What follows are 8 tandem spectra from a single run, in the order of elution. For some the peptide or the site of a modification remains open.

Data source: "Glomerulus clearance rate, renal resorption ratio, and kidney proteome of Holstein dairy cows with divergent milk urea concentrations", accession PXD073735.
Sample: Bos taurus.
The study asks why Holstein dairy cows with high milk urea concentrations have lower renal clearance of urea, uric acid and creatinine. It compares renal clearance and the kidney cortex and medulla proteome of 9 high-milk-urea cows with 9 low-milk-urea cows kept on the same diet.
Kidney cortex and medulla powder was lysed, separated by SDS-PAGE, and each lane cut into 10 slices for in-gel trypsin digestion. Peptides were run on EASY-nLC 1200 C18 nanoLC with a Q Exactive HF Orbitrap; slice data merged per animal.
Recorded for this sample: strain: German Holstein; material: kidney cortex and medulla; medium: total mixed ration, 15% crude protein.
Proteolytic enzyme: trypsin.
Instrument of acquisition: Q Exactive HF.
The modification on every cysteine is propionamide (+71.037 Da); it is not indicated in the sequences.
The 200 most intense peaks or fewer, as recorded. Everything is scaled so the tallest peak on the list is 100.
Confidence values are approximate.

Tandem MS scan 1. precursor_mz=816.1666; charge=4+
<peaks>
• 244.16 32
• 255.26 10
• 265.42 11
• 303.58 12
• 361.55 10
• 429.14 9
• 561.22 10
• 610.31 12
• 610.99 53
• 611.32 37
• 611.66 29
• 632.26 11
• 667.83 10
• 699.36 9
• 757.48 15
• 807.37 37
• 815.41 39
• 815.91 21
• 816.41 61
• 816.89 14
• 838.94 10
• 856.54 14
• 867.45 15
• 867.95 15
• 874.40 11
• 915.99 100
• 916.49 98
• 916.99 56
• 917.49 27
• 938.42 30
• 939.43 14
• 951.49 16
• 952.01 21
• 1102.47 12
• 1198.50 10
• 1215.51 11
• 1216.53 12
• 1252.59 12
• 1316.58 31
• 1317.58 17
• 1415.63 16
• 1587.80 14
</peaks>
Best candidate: GTLQEVAVSSGEAEAPGADAGAAEAPREPLALPK at M+2
Confidence: 60%
Fragment matches:
244.16	y2
610.31	b6-18
610.99	y19^3
611.32	y19^3 isotope
611.66	y19^3 2nd isotope
699.36	b7
838.94	y17^2
867.45	y18^2
867.95	y18^2 isotope
915.99	y19^2
916.49	y19^2 isotope
916.99	y19^2 2nd isotope
917.49	y19^2 3rd isotope
951.49	y20^2

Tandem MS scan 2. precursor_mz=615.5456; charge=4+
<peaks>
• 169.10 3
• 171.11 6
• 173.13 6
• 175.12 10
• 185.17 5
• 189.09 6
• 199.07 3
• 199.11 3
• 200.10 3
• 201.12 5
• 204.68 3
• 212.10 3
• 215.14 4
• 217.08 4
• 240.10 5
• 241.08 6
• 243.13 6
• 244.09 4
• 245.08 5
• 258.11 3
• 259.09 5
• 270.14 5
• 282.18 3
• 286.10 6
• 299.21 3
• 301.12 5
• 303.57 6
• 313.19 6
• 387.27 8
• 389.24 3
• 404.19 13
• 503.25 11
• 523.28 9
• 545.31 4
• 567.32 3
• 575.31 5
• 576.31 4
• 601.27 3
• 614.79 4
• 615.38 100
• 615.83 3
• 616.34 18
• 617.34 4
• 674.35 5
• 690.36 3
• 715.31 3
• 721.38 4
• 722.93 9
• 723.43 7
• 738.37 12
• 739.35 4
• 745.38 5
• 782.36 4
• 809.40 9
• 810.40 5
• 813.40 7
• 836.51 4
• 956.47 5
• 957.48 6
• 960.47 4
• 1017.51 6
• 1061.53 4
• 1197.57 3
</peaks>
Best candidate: IAQLEEELEEEQGNTELVNDR at M+1
Confidence: 90%
Share of listed intensity explained: 14%
Fragment matches:
175.12	y1
313.19	b3
404.19	y3
503.25	y4
745.38	y6
813.40	b7
960.47	y8
1017.51	y9

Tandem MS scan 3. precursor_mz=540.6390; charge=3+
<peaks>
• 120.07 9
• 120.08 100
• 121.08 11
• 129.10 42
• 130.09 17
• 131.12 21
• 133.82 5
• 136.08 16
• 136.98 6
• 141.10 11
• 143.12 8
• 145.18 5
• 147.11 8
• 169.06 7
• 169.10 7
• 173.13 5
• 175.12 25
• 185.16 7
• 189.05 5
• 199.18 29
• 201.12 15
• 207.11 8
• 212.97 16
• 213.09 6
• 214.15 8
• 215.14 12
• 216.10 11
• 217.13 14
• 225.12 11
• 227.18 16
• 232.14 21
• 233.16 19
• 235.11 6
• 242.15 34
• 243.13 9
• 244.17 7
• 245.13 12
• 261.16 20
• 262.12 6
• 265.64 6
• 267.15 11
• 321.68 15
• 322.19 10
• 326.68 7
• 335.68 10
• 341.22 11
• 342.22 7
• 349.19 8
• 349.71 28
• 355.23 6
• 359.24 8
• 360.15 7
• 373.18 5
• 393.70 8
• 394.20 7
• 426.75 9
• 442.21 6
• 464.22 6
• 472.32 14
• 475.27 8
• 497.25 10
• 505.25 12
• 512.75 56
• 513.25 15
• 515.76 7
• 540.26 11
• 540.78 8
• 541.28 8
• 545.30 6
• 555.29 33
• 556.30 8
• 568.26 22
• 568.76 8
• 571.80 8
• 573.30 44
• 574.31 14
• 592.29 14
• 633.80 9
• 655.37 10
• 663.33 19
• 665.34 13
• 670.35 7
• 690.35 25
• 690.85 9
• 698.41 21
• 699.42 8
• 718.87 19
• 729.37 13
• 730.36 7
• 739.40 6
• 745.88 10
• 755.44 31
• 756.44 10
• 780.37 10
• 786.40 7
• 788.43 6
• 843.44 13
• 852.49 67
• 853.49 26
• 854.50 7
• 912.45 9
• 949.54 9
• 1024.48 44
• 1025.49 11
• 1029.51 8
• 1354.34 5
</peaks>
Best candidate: LPFAGSPPPGPELALR at M+1
Confidence: 98%
Share of listed intensity explained: 32%; Protein: Carnosine synthase 1 (CARNS1, A0AAA9TNE9)
Fragment matches:
120.08	F immonium
121.08	F immonium isotope
175.12	y1
216.10	AGS internal
349.19	PPPG internal
349.71	y6^2
359.24	y3
426.75	y8^2
472.32	y4
475.27	y9^2
545.30	a6
555.29	b6-18
556.30	b6-18 isotope
573.30	b6
574.31	b6 isotope
670.35	b7
698.41	y6
699.42	y6 isotope
755.44	y7
756.44	y7 isotope
852.49	y8
949.54	y9

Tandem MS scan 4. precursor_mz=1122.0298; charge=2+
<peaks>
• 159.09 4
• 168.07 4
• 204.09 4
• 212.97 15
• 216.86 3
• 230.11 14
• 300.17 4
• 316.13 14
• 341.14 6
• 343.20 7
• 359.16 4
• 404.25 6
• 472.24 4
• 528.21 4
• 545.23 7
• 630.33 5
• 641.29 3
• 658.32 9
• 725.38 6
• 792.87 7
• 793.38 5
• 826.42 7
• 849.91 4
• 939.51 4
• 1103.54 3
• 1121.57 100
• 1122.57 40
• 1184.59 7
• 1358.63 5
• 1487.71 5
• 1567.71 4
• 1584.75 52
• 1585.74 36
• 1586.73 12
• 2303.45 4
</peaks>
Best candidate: WETQLPECGGMLTGTYGSIK at M+1
Confidence: 99%
Share of listed intensity explained: 57%; Protein: Cubilin (CUBN, F1MKV7)
Fragment matches:
159.09	W immonium
230.11	TQ internal
316.13	b2
341.14	ETQ-18 internal
343.20	TQL internal
359.16	ETQ internal
404.25	y4
472.24	ETQL internal
528.21	b4-17
545.23	b4
630.33	a5
641.29	b5-17
658.32	b5
725.38	y7
792.87	y15^2
793.38	y15^2 isotope
826.42	y8
939.51	y9
1184.59	y12
1358.63	y13
1487.71	y14
1567.71	y15-17
1584.75	y15
1585.74	y15 isotope
1586.73	y15 2nd isotope

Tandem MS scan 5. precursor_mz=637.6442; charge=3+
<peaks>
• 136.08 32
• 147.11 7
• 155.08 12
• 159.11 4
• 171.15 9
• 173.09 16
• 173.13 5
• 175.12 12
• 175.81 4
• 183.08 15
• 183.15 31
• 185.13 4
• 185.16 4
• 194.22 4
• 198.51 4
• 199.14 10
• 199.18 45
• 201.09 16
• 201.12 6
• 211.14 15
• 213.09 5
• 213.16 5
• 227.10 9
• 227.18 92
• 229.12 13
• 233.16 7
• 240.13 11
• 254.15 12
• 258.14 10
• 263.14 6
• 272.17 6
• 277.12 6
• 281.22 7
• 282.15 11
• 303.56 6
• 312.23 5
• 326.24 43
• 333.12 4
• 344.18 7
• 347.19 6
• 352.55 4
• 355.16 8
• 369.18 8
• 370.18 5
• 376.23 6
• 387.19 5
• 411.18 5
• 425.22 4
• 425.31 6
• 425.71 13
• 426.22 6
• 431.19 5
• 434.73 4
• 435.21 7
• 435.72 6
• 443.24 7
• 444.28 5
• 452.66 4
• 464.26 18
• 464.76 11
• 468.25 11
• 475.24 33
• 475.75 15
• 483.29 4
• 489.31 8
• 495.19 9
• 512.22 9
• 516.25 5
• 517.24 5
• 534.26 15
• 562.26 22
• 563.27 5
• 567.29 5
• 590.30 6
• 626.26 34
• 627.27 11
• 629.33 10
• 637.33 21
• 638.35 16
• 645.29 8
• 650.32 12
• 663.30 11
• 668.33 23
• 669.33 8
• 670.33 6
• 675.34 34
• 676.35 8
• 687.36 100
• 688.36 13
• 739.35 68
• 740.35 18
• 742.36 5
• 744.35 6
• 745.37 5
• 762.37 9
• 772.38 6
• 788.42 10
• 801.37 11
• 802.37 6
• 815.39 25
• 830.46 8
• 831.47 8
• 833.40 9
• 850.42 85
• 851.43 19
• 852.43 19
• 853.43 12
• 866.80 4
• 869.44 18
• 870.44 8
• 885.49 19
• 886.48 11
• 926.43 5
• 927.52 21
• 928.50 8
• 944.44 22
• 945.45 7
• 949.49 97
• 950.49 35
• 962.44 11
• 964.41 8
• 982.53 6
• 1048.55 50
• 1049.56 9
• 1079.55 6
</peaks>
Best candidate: EAVEKEFEPLLNW[Dioxidation]M[Oxidation]K
Confidence: 90%
Share of listed intensity explained: 34%; Protein: Endoplasmin (HSP90B1, Q95M18)
Fragment matches:
147.11	y1
173.09	a2
183.08	b2-18
201.09	b2
277.12	y2-17
282.15	b3-18
370.18	y5^2
411.18	b4-18
443.24	y7-64^2
475.24	y7^2
475.75	y7^2 isotope
495.19	y3-17
512.22	y3
534.26	EKEF internal
562.26	y4-64
563.27	y4-64 isotope
626.26	y4
668.33	b6-18
669.33	b6-18 isotope
670.33	b6-18 2nd isotope
675.34	y5-64
676.35	y5-64 isotope
739.35	y5
740.35	y5 isotope
788.42	y6-64
815.39	b7-18
833.40	b7
944.44	b8-18
945.45	b8-18 isotope
949.49	y7
950.49	y7 isotope
962.44	b8

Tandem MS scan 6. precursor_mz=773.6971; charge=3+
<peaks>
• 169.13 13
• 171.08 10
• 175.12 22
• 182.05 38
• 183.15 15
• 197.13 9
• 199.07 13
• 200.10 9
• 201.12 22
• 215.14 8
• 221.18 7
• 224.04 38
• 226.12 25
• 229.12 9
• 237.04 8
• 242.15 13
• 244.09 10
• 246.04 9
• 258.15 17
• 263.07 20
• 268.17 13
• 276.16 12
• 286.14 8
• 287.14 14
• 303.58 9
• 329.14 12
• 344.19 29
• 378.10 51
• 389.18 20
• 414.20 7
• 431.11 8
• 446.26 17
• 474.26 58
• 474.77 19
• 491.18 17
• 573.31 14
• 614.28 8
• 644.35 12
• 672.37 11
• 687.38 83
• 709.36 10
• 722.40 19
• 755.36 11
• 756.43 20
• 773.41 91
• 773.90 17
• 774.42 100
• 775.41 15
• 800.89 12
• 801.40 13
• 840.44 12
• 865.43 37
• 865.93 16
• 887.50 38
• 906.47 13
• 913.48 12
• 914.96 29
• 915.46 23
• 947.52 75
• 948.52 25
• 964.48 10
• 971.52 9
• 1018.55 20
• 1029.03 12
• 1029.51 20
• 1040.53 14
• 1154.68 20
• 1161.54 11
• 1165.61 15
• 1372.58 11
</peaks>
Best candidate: DM[Oxidation]DLVEVNEAFAPQYLAVEK, carrying a sodium ion in place of a proton (+21.982 Da) at an undetermined site
Confidence: 90%
Protein: 3-ketoacyl-CoA thiolase, mitochondrial (ACAA2, Q3T0R7)
Fragment matches:
199.07	b2-64
258.15	y2-18
263.07	b2
276.16	y2
378.10	b3
446.26	y4
474.26	y8^2
474.77	y8^2 isotope
491.18	b4
573.31	PQYLA internal
722.40	y6
800.89	y14^2
801.40	y14^2 isotope
865.43	y15^2
865.93	y15^2 isotope
914.96	y16^2
915.46	y16^2 isotope
947.52	y8
948.52	y8 isotope
1018.55	y9
1372.58	b12

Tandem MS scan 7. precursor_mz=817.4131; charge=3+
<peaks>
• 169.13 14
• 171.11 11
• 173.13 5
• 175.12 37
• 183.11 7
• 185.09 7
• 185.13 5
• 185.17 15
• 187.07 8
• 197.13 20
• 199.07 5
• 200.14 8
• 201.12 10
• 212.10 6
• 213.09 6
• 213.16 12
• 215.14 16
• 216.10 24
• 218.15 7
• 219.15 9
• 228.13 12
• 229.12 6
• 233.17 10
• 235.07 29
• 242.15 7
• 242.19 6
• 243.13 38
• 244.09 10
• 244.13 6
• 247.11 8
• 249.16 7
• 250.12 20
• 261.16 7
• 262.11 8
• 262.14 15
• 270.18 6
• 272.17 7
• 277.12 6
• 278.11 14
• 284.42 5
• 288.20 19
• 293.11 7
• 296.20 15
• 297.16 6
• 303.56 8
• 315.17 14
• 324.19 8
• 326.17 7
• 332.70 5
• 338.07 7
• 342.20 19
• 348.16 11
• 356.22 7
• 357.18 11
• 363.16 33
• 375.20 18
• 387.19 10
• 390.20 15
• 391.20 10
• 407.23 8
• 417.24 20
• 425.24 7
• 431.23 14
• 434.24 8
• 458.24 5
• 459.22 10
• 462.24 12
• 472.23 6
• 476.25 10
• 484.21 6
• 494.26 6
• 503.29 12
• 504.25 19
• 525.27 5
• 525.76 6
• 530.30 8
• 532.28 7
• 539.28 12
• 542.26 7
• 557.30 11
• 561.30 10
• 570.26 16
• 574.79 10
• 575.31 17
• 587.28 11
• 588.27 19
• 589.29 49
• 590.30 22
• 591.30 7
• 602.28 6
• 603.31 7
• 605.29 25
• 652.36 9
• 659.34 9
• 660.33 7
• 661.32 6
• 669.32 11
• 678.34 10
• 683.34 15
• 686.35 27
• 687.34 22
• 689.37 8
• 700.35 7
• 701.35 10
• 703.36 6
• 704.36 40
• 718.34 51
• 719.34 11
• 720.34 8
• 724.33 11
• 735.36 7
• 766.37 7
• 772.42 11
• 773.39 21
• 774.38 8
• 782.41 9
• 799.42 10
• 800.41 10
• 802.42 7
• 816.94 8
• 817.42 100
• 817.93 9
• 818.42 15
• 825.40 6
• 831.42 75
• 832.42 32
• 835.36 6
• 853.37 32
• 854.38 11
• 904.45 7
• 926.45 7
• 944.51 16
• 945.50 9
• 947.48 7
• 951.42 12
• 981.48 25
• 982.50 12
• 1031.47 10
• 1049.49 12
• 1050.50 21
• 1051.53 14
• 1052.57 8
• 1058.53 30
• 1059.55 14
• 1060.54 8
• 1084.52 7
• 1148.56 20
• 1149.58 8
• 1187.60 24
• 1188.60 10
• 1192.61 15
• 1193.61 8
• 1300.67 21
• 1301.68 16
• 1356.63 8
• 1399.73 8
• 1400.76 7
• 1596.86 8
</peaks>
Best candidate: SM[Oxidation]ITAGFEPVVIENILEGDELR at M+2
Confidence: 99%
Share of listed intensity explained: 31%; Protein: O-phosphoseryl-tRNA(Sec) selenium transferase (SEPSECS, E1BPY3)
Fragment matches:
175.12	y1
235.07	b2
288.20	y2
296.20	PVV internal
324.19	VIE-18 internal
326.17	EPV internal
342.20	VIE internal
348.16	b3
356.22	ILE internal
357.18	IEN internal
417.24	y3
425.24	EPVV internal
532.28	y4
589.29	y5
660.33	b7-64
718.34	y6
724.33	b7
831.42	y7
832.42	y7 isotope
835.36	b8-18
853.37	b8
854.38	b8 isotope
944.51	y8
1031.47	b10-18
1049.49	b10
1050.50	b10 isotope
1058.53	y9
1148.56	b11
1187.60	y10
1188.60	y10 isotope
1300.67	y11
1301.68	y11 isotope
1399.73	y12

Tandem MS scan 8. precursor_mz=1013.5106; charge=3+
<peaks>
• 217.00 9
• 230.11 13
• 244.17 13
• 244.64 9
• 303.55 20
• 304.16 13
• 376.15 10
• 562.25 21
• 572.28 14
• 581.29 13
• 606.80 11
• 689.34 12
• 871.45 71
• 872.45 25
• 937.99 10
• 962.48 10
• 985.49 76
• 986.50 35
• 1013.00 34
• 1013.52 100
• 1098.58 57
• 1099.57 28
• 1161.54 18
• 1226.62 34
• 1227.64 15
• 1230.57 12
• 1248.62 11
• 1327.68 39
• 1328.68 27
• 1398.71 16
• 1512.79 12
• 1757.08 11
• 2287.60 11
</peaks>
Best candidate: LLM[Oxidation]SDGLNTLSSFMLATQLNPLVEEER at M+1
Confidence: 60%
Other possibilities: LLMSDGLNTLSSFM[Oxidation]LATQLNPLVEEER at M+1 (prob. 25%)
Positional isomers that this scan does not fully resolve.
Protein: Replication protein A subunit (RPA1, Q0VCV0)
Fragment matches for the leading candidate:
230.11	TQ internal
304.16	y2
562.25	y4
871.45	y7
872.45	y7 isotope
985.49	y8
986.50	y8 isotope
1098.58	y9
1226.62	y10
1227.64	y10 isotope
1248.62	b12
1327.68	y11
1328.68	y11 isotope
1398.71	y12